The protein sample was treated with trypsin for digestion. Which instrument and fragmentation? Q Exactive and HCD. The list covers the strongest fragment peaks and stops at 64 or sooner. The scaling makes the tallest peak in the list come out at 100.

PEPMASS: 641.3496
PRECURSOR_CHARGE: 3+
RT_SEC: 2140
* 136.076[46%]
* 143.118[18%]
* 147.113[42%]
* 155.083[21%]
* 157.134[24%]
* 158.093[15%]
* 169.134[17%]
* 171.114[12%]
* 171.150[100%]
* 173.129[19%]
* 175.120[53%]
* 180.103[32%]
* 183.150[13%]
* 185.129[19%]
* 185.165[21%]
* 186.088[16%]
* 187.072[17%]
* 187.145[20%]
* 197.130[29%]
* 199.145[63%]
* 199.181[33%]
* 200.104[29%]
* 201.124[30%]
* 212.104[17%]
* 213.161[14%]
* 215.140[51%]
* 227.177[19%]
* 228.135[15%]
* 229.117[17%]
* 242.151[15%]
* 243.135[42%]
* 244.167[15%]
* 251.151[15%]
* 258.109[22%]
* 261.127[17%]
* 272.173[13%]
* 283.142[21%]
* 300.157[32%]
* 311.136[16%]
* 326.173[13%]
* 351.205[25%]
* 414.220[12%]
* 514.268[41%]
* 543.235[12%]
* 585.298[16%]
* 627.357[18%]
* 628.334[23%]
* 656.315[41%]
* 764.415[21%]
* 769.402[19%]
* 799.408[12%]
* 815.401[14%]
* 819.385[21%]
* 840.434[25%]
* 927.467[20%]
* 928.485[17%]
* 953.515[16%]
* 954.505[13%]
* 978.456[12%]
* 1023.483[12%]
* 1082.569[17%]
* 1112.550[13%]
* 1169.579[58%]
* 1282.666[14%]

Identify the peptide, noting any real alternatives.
{"VVLEGAALGGQYHLYGFK": 0.99}

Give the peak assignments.
y1 = 147.11 | y3 = 351.21 | y4 = 514.27 | y5 = 627.36 | y6 = 764.42 | y7 = 927.47 | y9 = 1112.55 | y10 = 1169.58 | y10^2 = 585.30 | y11 = 1282.67 | b2 = 199.15 | a2 = 171.15 | int. GAA = 200.10 | int. LGG = 228.14 | int. ALG = 242.15 | int. EGA = 258.11 | int. LEG = 300.16 | Y immonium = 136.08

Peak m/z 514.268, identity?
What appears at m/z 514.268 is y4, namely the last 4 residues (YGFK), charge 1+.

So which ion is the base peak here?
The m/z 171.150 peak is a2, meaning the first 2 residues (VV), charge 1+, minus CO.

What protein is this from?
Gap junction protein (GJC3, H0VLP6, Cavia porcellus), residues 146 to 163.